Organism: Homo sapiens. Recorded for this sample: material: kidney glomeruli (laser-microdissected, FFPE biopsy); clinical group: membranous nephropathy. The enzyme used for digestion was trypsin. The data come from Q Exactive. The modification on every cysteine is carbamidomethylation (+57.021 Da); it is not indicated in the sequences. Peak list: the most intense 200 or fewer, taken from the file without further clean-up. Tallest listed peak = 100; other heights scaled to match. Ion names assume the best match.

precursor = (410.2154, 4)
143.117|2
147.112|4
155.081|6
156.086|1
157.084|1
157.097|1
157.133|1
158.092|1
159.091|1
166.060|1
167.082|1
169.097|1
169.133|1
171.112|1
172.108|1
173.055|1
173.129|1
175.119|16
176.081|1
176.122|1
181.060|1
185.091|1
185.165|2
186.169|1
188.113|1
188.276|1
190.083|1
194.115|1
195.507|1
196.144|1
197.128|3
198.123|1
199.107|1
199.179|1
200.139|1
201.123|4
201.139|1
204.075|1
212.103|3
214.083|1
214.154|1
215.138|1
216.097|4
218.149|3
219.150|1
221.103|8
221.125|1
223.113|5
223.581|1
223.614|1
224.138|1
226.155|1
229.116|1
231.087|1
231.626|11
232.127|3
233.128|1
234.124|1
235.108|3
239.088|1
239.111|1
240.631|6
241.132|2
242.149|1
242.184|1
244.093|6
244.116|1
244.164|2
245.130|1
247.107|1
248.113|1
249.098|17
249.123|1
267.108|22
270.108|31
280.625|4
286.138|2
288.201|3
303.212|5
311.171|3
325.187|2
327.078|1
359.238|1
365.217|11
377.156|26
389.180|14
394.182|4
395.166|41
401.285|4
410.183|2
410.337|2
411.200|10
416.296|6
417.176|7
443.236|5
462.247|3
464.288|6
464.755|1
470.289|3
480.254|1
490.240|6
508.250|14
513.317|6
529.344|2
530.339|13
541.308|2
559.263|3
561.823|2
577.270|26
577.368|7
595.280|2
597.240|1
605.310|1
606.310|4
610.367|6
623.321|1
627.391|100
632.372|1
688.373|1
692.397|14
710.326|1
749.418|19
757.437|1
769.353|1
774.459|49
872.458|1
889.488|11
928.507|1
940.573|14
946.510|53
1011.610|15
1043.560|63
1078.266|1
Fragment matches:
* 175.12 = y1 +R
* 303.21 = y2 +K
* 416.30 = y3 +L
* 530.34 = y4 +N
* 627.39 = y5 +P
* 774.46 = y6 +F
* 889.49 = y7 +D
* 946.51 = y8 +G
* 1043.56 = y9 +P
* 267.11 = b2 +EH
* 395.17 = b3 +Q
* 508.25 = b4 +I
* 595.28 = b5 +S
* 158.09 = y1-NH3
* 200.14 = y3-NH3²⁺
* 513.32 = y4-NH3
* 610.37 = y5-NH3
* 757.44 = y6-NH3
* 872.46 = y7-NH3
* 464.76 = y8-H2O²⁺
* 249.10 = b2-H2O
* 377.16 = b3-H2O
* 490.24 = b4-H2O
* 577.27 = b5-H2O
* 239.11 = a2
* 480.25 = a4
* 155.08 = internal PG
* 157.10 = internal SP-CO
* 167.08 = internal SP-H2O
* 173.06 = internal GD
* 173.13 = internal IS-CO
* 185.09 = internal SP
* 201.12 = internal IS
* 212.10 = internal PN
* 214.15 = internal QI-CO
* 242.15 = internal QI
* 242.18 = internal LK
* 245.13 = internal FP
* 270.11 = internal PGD
* 325.19 = internal PNL
* 417.18 = internal PGDF
* 156.09 = internal PG 13C
* 176.12 = y1 13C
Plausible peptides:
#1 EHQISPGDFPNLKR (prob. 0.99)
Modifications: none; Molecular formula: C72H112N22O22; Calculated monoisotopic mass: 1636.8322 Da; Source protein: EH domain-containing protein 3 (EHD3, Q9NZN3); Location: 345-358